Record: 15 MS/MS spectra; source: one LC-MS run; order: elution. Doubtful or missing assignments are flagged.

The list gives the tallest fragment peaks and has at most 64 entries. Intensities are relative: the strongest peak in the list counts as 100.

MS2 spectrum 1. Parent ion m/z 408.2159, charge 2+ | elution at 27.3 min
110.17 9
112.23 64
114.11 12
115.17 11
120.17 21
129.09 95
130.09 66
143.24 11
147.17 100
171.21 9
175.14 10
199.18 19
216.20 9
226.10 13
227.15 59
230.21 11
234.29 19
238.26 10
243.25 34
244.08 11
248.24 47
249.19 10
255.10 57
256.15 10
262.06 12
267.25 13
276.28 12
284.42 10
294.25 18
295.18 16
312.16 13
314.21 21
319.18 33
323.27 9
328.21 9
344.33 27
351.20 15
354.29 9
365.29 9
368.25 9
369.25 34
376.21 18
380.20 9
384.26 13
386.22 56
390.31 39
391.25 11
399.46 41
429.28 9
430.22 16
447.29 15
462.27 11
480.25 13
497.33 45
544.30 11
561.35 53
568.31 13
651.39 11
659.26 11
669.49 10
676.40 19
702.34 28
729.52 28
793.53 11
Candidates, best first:
1) [Delta:H(2)C(2)]-LDNQATK, 0.85
2) another sequence or form, 0.15
PTMs: an acetaldehyde adduct on the N-terminus | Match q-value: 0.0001
Matched peaks: 147.17 y1, 248.24 y2, 319.18 y3, 447.29 y4, 561.35 y5, 676.40 y6, 255.10 b2, 369.25 b3, 497.33 b4, 568.31 b5, 129.09 y1-H2O, 230.21 y2-H2O, 429.28 y4-H2O, 544.30 y5-NH3, 351.20 b3-H2O, 480.25 b4-NH3, 651.39 b6-H2O, 112.23 a1, 227.15 a2, 399.46 p-H2O^2

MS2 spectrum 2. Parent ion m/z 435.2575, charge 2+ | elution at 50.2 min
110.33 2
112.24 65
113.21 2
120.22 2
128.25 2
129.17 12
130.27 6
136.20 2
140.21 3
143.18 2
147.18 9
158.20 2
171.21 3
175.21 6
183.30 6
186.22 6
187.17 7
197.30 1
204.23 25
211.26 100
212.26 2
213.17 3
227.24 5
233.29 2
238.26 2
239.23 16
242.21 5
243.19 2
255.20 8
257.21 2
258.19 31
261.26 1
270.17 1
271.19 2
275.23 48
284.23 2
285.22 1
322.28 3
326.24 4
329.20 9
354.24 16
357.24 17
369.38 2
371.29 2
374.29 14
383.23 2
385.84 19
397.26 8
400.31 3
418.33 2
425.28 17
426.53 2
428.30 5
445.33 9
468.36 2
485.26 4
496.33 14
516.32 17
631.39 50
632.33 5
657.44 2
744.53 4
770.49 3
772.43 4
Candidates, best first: not identified

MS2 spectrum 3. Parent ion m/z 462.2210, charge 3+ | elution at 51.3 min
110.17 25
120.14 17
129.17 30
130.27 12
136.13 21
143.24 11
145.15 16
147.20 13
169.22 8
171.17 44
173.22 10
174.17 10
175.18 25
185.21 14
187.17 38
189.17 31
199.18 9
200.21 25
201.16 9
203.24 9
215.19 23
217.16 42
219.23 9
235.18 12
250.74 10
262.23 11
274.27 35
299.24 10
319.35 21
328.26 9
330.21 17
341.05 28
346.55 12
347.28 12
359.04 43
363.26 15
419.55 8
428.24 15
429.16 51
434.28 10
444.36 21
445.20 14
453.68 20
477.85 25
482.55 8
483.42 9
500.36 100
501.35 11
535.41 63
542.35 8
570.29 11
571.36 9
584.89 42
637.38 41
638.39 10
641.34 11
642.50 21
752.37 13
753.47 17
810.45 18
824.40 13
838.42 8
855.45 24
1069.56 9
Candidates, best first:
1) TDVDVW[Dioxidation]HPEVR, 0.90
PTMs: dioxidation on W6 | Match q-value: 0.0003
Matched peaks: 175.18 y1, 274.27 y2, 500.36 y4, 250.74 y4^2, 637.38 y5, 319.35 y5^2, 855.45 y6, 428.24 y6^2, 477.85 y7^2, 1069.56 y8, 535.41 y8^2, 584.89 y9^2, 642.50 y10^2, 217.16 b2, 838.42 y6-NH3, 199.18 b2-H2O, 434.28 b7-H2O^2, 189.17 a2, 110.17 immonium H, 501.35 y4 iso1, 638.39 y5 iso1

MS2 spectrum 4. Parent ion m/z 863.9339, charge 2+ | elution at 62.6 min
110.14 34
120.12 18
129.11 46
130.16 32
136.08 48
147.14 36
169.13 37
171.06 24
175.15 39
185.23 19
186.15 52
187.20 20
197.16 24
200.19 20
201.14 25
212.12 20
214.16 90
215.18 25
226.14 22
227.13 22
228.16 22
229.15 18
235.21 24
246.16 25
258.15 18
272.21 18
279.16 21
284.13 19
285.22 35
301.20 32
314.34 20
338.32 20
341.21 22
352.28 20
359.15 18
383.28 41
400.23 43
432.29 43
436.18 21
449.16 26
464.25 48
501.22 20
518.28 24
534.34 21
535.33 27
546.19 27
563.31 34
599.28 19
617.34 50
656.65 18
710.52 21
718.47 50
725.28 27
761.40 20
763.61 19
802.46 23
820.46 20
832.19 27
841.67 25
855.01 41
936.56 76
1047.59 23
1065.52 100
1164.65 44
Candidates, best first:
1) VNADYVEAFTK[Carbamidomethyl]GEVK, 0.75
2) another sequence or form, 0.25
Matched peaks: 147.14 y1, 246.16 y2, 432.29 y4, 617.34 y5, 718.47 y6, 936.56 y8, 1065.52 y9, 1164.65 y10, 214.16 b2, 285.22 b3, 400.23 b4, 563.31 b5, 129.11 y1-H2O, 1047.59 y9-H2O, 197.16 b2-NH3, 383.28 b4-NH3, 546.19 b5-NH3, 186.15 a2, 535.33 a5, 855.01 p-H2O^2, 120.12 immonium F, 136.08 immonium Y

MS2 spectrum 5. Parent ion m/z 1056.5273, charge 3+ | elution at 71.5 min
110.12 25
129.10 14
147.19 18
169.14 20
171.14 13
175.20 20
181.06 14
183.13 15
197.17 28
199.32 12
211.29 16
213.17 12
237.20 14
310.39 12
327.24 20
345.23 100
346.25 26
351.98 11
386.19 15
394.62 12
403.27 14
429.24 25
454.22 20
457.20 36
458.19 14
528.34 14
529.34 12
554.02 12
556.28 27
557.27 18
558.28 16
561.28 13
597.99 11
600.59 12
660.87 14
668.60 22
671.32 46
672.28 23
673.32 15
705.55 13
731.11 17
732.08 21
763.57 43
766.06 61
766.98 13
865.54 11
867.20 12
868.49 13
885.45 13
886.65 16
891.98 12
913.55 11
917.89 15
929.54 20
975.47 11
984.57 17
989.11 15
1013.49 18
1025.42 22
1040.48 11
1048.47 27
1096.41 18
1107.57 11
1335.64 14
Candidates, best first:
1) KYQATVTEC[Carbamidomethyl]IPM[Oxidation]MIRTLMVQPATPTDR, 0.35
2) another sequence or form, 0.65
Matched peaks: 175.20 y1, 885.45 y8, 984.57 y9, 865.54 y15^2, 597.99 b10^2, 868.49 y8-NH3, 403.27 b3-NH3

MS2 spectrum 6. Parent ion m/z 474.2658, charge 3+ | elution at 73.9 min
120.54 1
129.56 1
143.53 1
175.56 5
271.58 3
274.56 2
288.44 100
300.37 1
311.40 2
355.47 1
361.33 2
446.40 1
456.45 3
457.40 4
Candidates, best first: none found

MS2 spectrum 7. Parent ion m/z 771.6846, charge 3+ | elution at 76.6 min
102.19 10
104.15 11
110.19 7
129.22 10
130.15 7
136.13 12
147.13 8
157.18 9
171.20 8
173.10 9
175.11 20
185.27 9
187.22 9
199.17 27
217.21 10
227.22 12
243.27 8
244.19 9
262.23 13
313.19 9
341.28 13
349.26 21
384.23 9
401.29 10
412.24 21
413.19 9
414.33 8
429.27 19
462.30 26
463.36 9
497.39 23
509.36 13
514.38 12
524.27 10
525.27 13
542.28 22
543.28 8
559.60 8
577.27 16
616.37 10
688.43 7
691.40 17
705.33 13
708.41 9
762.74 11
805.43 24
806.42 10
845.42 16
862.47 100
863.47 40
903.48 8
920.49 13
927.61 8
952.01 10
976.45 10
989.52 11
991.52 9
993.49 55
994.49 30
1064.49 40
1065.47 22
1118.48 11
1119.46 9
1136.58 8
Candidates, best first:
1) N[Deamidated]GANAIYSGASEIAMGNNDLSSR, 0.80
2) another sequence or form, 0.20
Matched peaks: 175.11 y1, 262.23 y2, 349.26 y3, 462.30 y4, 577.27 y5, 691.40 y6, 805.43 y7, 862.47 y8, 993.49 y9, 497.39 y9^2, 1064.49 y10, 173.10 b2, 244.19 b3, 429.27 b5, 542.28 b6, 705.33 b7, 920.49 b10, 1136.58 b12, 157.18 y1-H2O, 845.42 y8-NH3, 976.45 y9-NH3, 412.24 b5-NH3, 524.27 b6-H2O, 525.27 b6-NH3, 903.48 b10-NH3, 989.52 b11-H2O, 1118.48 b12-H2O, 616.37 b13-H2O^2, 104.15 immonium M, 136.13 immonium Y, 463.36 y4 iso1, 543.28 b6 iso1, 806.42 y7 iso1, 863.47 y8 iso1, 994.49 y9 iso1, 1065.47 y10 iso1, 1119.46 b12-H2O iso1

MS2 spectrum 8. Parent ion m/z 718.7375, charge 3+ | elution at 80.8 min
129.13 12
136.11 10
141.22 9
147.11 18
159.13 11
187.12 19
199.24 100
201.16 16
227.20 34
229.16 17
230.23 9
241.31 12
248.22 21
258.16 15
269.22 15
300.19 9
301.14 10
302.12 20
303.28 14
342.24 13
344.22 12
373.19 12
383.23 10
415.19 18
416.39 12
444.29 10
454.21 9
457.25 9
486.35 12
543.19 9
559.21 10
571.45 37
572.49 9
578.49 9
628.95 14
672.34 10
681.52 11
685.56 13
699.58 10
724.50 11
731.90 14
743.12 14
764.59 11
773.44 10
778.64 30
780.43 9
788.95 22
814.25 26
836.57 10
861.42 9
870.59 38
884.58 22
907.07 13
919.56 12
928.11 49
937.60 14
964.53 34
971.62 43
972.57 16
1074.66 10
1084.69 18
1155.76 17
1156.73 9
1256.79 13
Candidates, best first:
1) LLDN[Deamidated]AAADLTAISGQKPLITK, 0.98
PTMs: deamidation on N4 | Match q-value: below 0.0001
Matched peaks: 147.11 y1, 248.22 y2, 571.45 y5, 699.58 y6, 884.58 y8, 971.62 y9, 486.35 y9^2, 1084.69 y10, 1155.76 y11, 578.49 y11^2, 1256.79 y12, 628.95 y12^2, 685.56 y13^2, 743.12 y14^2, 778.64 y15^2, 814.25 y16^2, 907.07 y18^2, 964.53 y19^2, 227.20 b2, 342.24 b3, 457.25 b4, 129.13 y1-H2O, 344.22 y3-NH3, 681.52 y6-H2O, 199.24 a2, 543.19 y10^2 or y16^3, 572.49 y5 iso1, 972.57 y9 iso1, 1156.73 y11 iso1

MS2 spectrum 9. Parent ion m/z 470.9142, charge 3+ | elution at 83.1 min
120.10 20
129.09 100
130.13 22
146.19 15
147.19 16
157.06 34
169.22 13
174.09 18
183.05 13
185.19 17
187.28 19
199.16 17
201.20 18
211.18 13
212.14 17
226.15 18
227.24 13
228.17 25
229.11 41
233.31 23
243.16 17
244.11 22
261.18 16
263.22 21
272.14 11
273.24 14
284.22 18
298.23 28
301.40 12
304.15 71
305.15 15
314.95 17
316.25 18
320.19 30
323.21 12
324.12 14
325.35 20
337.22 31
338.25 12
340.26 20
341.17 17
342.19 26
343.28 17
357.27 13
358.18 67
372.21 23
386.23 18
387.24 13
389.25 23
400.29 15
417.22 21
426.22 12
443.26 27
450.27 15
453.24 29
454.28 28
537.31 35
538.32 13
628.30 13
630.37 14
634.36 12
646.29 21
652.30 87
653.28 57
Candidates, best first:
1) GVM[Oxidation]LQTLDSLW[Trp->Kynurenin]K, 0.90
PTMs: oxidation on M3 and oxidation to kynurenine on W11 | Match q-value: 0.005
Matched peaks: 147.19 y1, 337.22 y2, 450.27 y3, 537.31 y4, 652.30 y5, 157.06 b2, 304.15 b3, 417.22 b4, 646.29 b6, 320.19 y2-NH3, 634.36 y5-H2O, 129.09 a2 or y1-H2O, 628.30 b6-H2O or y10^2, 538.32 y4 iso1

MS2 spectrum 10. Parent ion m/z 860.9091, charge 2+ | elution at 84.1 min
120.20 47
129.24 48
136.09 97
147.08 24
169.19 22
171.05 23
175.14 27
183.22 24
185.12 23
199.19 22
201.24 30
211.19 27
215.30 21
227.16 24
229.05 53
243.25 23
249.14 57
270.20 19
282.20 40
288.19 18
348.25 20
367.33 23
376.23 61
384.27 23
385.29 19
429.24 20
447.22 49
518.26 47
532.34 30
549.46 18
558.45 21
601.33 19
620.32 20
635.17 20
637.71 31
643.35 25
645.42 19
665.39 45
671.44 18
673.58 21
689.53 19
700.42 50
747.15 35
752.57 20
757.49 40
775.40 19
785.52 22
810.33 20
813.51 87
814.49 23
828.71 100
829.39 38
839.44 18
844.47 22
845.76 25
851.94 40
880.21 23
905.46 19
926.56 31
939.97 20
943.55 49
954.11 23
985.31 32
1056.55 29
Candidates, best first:
1) [Delta:H(2)C(2)]-SDFAAM[Oxidation]LDAHANFLR, 0.90
PTMs: an acetaldehyde adduct on the N-terminus and oxidation on M6 | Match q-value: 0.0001
Matched peaks: 175.14 y1, 288.19 y2, 549.46 y4, 620.32 y5, 757.49 y6, 943.55 y8, 1056.55 y9, 673.58 y12^2, 747.15 y13^2, 229.05 b2, 376.23 b3, 447.22 b4, 518.26 b5, 665.39 b6, 270.20 y2-H2O, 532.34 y4-NH3, 211.19 b2-H2O, 429.24 b4-H2O, 201.24 a2, 348.25 a3, 851.94 p-H2O^2, 120.20 immonium F

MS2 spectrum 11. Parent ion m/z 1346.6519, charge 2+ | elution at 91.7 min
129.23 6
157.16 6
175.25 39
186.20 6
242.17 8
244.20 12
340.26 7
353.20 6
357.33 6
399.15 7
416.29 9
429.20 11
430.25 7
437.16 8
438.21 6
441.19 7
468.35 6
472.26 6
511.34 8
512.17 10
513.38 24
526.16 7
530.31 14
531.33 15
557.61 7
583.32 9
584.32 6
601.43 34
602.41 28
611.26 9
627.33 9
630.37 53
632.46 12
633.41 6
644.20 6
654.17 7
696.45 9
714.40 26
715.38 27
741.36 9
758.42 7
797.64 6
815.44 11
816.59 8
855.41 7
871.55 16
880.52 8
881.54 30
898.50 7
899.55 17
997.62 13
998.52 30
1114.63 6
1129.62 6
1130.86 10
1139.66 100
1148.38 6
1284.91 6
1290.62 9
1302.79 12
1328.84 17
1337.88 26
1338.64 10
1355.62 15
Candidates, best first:
1) NANDGISIAQTTEGALNEINNNLQR + a sodium ion in place of a proton (+21.982 Da) (site open), 0.90
Matched peaks: 175.25 y1, 416.29 y3, 530.31 y4, 758.42 y6, 871.55 y7, 1114.63 y9, 1355.62 y12, 1139.66 y21^2, 186.20 b2, 472.26 b5, 157.16 y1-H2O, 399.15 y3-NH3, 513.38 y4-NH3, 627.33 y5-NH3, 741.36 y6-NH3, 1130.86 y21-H2O^2, 654.17 b7-H2O

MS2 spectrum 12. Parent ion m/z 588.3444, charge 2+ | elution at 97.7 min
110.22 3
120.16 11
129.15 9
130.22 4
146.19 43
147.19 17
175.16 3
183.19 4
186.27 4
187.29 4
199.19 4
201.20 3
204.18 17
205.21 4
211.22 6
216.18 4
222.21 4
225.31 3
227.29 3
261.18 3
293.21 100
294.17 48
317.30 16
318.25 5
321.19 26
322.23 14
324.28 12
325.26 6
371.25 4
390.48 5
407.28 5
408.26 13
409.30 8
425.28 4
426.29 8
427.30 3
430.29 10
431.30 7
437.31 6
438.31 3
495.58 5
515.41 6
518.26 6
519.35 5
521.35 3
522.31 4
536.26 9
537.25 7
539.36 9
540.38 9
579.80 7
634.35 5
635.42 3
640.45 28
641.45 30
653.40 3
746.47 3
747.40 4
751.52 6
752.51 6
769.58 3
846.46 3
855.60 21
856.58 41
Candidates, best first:
1) [Delta:H(2)C(2)]-FFSQPLLLGK, 0.90
PTMs: an acetaldehyde adduct on the N-terminus | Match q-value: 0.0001
Matched peaks: 147.19 y1, 204.18 y2, 317.30 y3, 430.29 y4, 640.45 y6, 855.60 y8, 321.19 b2, 408.26 b3, 536.26 b4, 746.47 b6, 129.15 y1-H2O, 751.52 y7-NH3, 518.26 b4-H2O, 146.19 a1, 293.21 a2, 120.16 immonium F

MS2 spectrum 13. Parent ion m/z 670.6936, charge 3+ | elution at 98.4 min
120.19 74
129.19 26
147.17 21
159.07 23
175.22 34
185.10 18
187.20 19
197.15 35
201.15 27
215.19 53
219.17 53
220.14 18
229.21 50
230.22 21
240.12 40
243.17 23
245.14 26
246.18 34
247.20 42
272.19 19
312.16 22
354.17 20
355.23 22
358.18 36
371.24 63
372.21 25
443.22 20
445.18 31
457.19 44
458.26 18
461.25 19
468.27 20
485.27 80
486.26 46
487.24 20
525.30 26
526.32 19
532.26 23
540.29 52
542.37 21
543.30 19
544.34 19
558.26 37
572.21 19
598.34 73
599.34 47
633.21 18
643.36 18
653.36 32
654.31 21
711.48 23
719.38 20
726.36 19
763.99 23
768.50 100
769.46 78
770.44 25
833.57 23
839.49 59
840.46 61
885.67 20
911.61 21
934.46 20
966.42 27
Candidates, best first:
1) ASVN[Deamidated]GLPMIDTAAGLLNPVR, 0.75
2) ASVNGLPMIDTAAGLLN[Deamidated]PVR, 0.05
3) another sequence or form, 0.20
The doubt is over which residue is modified.
Matched peaks (best match): 175.22 y1, 371.24 y3, 485.27 y4, 243.17 y4^2, 598.34 y5, 711.48 y6, 768.50 y7, 839.49 y8, 159.07 b2, 354.17 y3-NH3, 468.27 y4-NH3, 240.12 b3-H2O, 355.23 b4-H2O, 525.30 b6-H2O

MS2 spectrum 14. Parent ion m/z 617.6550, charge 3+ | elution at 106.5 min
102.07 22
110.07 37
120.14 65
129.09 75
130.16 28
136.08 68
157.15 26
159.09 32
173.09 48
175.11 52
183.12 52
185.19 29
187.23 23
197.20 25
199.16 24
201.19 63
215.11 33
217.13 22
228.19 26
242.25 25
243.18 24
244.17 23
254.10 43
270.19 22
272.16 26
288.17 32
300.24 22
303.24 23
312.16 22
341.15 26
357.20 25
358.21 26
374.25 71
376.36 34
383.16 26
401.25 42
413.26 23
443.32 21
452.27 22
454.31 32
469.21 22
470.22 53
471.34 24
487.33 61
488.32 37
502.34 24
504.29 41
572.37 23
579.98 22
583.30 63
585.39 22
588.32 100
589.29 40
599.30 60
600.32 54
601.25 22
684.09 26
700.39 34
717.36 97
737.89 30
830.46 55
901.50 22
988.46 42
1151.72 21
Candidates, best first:
1) S[Formyl]TAEAIVYSALETLAQR, 0.55
2) [Formyl]-STAEAIVYSALETLAQR, 0.35
The doubt is over which residue is modified.
Matched peaks (best match): 175.11 y1, 303.24 y2, 374.25 y3, 487.33 y4, 588.32 y5, 717.36 y6, 830.46 y7, 901.50 y8, 988.46 y9, 1151.72 y10, 217.13 b2, 288.17 b3, 700.39 b7, 157.15 y1-H2O, 357.20 y3-NH3, 469.21 y4-H2O, 199.16 b2-H2O, 270.19 b3-H2O, 583.30 b6-H2O, 502.34 b10-H2O^2, 470.22 b5-H2O or y4-NH3, 136.08 immonium Y, 589.29 y5 iso1

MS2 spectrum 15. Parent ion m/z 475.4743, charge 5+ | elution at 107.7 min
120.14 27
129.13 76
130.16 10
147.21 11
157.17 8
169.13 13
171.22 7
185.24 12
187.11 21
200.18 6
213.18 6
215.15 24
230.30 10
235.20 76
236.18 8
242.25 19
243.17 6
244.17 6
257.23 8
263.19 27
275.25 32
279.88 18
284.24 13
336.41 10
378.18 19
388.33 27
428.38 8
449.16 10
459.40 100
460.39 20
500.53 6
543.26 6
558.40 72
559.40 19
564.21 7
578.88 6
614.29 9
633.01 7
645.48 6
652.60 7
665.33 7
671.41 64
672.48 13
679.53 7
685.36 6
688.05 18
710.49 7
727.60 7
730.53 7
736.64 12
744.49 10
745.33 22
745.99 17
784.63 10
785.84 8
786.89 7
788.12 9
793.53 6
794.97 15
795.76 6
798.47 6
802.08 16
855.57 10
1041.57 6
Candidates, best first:
1) KWLSGLVAGALM[Oxidation]VVSVGTLAAGQK with an M+1 precursor, 0.90
2) WGVGKPLYQDLISRTKAALQK with an M+1 precursor, 0.05
Another sequence also explains some of the peaks.
PTMs: oxidation on M12 | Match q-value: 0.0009
Matched peaks (best match): 147.21 y1, 275.25 y2, 745.33 y8, 794.97 y17^2, 685.36 b6, 855.57 b8, 129.13 y1-H2O, 428.38 b8^2 or b3, 671.41 b13^2 or y7-NH3

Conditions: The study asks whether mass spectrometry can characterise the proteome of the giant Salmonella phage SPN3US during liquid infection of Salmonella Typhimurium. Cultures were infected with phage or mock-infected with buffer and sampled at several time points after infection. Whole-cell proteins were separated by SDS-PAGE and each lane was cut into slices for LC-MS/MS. Cells pelleted, boiled in SDS buffer, separated on 12% SDS-PAGE, each lane cut into six slices, reduced (TCEP), alkylated (iodoacetamide), trypsin digested in gel; HPLC-ESI-MS/MS on Orbitrap Fusion Lumos. Sample conditions: organism: Salmonella enterica serovar Typhimurium; material: cells; medium: M9CA medium with glucose. Protease: trypsin. For these measurements the instrument was Orbitrap Fusion Lumos. Expect fragment mass errors of up to 0.5 m/z.